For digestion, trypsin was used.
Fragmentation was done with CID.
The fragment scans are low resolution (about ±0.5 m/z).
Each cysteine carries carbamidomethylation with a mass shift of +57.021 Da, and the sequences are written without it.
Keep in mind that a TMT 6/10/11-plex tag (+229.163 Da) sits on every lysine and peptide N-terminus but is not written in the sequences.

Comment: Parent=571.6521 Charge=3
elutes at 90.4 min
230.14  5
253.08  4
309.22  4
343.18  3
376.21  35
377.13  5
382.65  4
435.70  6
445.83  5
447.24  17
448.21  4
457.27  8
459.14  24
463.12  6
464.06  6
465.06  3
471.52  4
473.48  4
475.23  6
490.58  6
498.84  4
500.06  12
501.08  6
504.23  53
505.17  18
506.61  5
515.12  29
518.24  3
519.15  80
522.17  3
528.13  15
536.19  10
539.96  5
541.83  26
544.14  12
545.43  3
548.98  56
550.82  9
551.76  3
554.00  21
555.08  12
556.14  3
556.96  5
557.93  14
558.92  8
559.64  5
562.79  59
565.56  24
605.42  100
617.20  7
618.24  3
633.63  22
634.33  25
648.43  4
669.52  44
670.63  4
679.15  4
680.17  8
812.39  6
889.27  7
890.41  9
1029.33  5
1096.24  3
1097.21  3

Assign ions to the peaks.
376.21 is y1 +K, 447.24 is y2 +A, 504.23 is y3 +G, 634.33 is b3 +EFQ, 475.23 is b5(2+) +EW, 548.98 is b6(2+) +F, 605.42 is b7(2+) +L, 633.63 is b8(2+) +G, 669.52 is b9(2+) +A, 565.56 is precursor-H2O(3+), 377.13 is y1+i, 448.21 is y2+i, 505.17 is y3+i

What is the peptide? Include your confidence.
EFQEWFLGAK
Est. probability: 0.99

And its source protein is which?
Nesprin-1 (Syne1, Q6ZWR6), residues 2415 to 2424.

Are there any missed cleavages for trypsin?
None were missed.